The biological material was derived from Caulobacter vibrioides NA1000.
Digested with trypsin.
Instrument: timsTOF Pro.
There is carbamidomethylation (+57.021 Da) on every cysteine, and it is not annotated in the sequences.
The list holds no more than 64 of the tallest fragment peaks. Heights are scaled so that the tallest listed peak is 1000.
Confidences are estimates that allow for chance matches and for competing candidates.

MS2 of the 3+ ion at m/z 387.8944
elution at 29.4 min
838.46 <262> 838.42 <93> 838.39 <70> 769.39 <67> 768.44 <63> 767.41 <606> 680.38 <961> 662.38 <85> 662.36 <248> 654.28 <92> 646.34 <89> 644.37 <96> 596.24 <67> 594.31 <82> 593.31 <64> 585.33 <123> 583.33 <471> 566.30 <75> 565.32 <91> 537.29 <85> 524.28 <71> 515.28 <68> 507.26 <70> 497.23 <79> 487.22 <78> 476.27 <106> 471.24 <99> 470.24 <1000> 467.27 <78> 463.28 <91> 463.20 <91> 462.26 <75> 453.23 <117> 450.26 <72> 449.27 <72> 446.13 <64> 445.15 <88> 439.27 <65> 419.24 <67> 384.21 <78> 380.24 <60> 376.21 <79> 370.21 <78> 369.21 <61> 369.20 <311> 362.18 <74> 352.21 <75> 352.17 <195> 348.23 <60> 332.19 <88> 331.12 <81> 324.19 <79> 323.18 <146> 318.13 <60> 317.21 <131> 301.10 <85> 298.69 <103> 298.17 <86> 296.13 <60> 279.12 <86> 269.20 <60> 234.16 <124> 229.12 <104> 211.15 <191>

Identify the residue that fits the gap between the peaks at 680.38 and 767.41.
The residue mass of serine (S) is 87.03, which matches the gap of 87.03.

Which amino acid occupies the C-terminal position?
The residue is arginine (R).

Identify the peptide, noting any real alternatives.
LPLASPLTHGR
P(correct): 0.99

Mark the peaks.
{"211.15": "b2", "296.13": "int. THG", "298.17": "int. SPL", "352.17": "y3-NH3", "369.20": "y3", "369.21": "int. PLAS", "384.21": "y7²⁺", "453.23": "y4-NH3", "467.27": "y9-H2O²⁺", "470.24": "y4", "476.27": "y9²⁺", "565.32": "y5-H2O", "566.30": "y5-NH3", "583.33": "y5", "662.38": "y6-H2O", "680.38": "y6", "767.41": "y7", "838.46": "y8"}

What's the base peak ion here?
m/z 470.24 represents y4, namely the last 4 residues (THGR), charge 1+.